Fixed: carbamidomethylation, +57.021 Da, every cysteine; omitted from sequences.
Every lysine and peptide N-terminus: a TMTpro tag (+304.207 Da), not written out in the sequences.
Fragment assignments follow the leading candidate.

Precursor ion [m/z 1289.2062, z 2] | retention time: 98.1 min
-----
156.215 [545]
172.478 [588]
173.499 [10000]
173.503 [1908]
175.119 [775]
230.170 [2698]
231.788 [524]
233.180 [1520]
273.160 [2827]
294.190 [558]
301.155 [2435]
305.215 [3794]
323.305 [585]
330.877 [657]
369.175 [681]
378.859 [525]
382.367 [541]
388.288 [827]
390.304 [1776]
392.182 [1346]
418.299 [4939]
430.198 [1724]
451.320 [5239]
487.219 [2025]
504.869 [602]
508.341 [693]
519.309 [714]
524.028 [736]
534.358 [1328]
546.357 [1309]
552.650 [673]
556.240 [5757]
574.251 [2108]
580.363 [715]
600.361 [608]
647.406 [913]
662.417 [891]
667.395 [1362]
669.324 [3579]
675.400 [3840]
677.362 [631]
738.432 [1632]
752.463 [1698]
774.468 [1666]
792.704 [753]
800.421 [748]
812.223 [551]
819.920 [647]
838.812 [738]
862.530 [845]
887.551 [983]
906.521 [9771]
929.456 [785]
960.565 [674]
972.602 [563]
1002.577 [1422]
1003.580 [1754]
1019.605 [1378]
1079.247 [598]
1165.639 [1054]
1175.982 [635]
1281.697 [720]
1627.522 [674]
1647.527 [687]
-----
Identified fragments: whole tag 305.215; a1 390.304; internal LDY 392.182; b1 418.299; y1 451.320; y2-CH4SO 534.358; b2 546.357; a3 647.406; y3-CH4SO 662.417; b3 675.400; b4 774.468; y5-CH4SO 862.530; b5 887.551; b6 1002.577; b6 iso1 1003.580; b7 1165.639
Best hit: LQEVLDYLTNSASLQM[+15.9949]K [very high]
Theoretical neutral mass: 2576.4017 Da
Share of listed intensity explained: 31%
Bond coverage: 8 of 16
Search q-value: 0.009
From protein: NEDD8-activating enzyme E1 catalytic subunit (Uba3, Q99MI7)
Measured neutral mass: 2576.398 Da

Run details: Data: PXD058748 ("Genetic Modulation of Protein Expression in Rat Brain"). This sample is of Rattus norvegicus origin. Sample conditions: material: whole brain. Proteolytic enzyme: trypsin. Acquisition details: instrument Orbitrap Fusion, fragmentation HCD.